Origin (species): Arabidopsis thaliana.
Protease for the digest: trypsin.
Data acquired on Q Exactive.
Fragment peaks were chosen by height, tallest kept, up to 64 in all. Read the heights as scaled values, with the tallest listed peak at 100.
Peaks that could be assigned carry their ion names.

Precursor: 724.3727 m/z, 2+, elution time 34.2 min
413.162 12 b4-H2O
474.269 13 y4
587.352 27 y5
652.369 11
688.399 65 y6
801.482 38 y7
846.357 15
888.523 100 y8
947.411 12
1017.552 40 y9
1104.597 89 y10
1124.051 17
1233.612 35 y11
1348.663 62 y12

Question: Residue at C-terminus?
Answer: Arginine (R)

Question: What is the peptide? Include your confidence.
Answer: VDESESLTLEGIR
Conf.: very strong